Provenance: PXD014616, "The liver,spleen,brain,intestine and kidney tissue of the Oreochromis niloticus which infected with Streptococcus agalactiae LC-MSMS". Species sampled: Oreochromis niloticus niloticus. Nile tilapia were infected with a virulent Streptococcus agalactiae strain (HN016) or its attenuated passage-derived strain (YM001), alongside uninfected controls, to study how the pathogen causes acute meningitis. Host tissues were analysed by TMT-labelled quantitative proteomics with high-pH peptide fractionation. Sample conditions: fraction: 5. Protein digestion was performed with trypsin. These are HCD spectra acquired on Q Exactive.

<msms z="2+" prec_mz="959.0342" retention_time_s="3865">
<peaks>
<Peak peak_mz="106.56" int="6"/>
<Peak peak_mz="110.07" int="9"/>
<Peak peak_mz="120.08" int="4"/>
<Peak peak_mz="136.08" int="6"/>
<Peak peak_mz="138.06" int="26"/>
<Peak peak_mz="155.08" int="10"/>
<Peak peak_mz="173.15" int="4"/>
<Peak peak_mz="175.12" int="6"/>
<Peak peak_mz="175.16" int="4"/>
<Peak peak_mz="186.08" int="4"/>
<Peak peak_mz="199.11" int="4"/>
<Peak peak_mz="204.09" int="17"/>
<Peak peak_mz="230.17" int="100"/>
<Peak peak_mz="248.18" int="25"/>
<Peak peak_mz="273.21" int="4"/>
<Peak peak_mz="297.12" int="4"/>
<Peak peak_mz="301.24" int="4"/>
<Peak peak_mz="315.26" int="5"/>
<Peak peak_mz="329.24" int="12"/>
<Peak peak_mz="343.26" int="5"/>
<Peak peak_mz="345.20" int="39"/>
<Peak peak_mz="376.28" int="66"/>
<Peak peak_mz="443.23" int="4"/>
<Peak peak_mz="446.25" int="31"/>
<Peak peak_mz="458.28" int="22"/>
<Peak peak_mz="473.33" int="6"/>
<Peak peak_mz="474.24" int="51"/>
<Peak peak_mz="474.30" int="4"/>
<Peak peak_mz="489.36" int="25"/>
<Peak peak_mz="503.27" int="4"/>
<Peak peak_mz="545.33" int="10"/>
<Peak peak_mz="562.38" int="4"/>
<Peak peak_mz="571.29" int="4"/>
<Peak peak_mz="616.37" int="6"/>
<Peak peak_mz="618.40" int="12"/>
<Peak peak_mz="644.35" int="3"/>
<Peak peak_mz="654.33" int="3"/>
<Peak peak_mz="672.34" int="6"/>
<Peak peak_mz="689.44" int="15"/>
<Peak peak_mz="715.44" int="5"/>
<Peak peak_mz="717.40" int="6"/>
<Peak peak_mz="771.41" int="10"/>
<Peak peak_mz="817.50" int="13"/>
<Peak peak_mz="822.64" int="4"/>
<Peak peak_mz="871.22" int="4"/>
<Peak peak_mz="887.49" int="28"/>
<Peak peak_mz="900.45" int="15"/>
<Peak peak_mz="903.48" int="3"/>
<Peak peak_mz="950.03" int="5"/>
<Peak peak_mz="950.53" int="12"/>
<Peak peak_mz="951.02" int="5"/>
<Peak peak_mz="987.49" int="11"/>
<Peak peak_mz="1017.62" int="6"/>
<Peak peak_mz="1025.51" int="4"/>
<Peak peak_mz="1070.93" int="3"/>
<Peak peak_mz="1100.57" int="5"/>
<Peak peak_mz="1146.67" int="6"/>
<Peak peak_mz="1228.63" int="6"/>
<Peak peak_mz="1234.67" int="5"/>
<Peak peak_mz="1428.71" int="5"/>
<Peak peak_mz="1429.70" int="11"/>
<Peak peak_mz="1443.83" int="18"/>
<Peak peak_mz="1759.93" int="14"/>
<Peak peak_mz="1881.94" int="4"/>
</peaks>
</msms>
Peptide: [+229.1629]-DEPTVESLQAEIK[+229.1629] (prob. 99%)
Modifications: a TMT 6/10/11-plex tag on the N-terminus and a TMT 6/10/11-plex tag on K13
Chemical formula: C78[13C]8H143N17[15N]2O29
Monoisotopic mass: 1916.0508 Da
Share of listed intensity explained: 60%
Protein: Osteoclast-stimulating factor 1 (sh3d21, A0A669F5W7)
Position in protein: 473-485
Residues the ladder does not order: none
Fragment annotation:
- 230.17: cleaved tag
- 376.28: y1
- 474.24: b2
- 345.20: b1
- 446.25: a2
- 489.36: y2
- 1443.83: y11
- 900.45: b6
- 689.44: y4
- 817.50: y5
- 950.53: prec-NH3++
- 618.40: y3
- 987.49: b7
- 771.41: b5
- 1017.62: y7
- 672.34: b4
- 1228.63: b9
- 1146.67: y8
- 950.03: prec-H2O++
- 1428.71: b11
- 1100.57: b8
- 199.11: int(PT)
- 571.29: b3
- 654.33: b4-H2O